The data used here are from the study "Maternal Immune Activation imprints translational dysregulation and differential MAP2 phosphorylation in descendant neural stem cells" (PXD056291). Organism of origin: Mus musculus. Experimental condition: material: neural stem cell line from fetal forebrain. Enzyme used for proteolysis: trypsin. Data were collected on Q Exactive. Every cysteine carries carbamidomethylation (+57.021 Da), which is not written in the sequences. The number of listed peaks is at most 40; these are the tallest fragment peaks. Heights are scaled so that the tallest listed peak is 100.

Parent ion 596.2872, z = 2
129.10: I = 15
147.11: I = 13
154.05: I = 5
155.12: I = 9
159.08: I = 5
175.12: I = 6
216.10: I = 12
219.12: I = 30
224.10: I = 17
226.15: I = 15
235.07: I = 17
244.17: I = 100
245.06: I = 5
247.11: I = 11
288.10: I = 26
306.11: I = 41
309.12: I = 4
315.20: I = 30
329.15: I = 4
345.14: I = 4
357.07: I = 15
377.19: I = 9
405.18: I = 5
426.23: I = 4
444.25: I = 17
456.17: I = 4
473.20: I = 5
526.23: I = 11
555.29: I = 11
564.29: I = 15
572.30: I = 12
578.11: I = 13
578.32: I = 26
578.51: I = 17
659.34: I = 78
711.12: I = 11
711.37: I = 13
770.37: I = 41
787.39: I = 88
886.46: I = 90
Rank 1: ASM(ox)VQSQEAPK
P(correct): 0.99
PTMs: oxidation on M3
Chemical formula: C48H82N14O19S
Calculated monoisotopic mass: 1190.5601 Da
Precursor error: -0.2 ppm
Share of listed intensity explained: 81%
Bonds covered: 9 of 10
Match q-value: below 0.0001
Species: Mus musculus
What each peak is: 129.10 y1-H2O, 147.11 y1, 159.08 b2, 216.10 internal QS, 219.12 internal M(ox)V-CO, 226.15 y2-H2O, 235.07 internal SM(ox), 244.17 y2, 247.11 internal M(ox)V, 288.10 b3-H2O, 306.11 b3, 315.20 y3, 329.15 internal QEA, 345.14 internal SQE, 377.19 a4, 405.18 b4, 426.23 y4-H2O, 444.25 y4, 473.20 internal QSQE, 564.29 precursor-CH4SO²⁺, 572.30 y5, 659.34 y6, 770.37 y7-NH3, 787.39 y7, 886.46 y8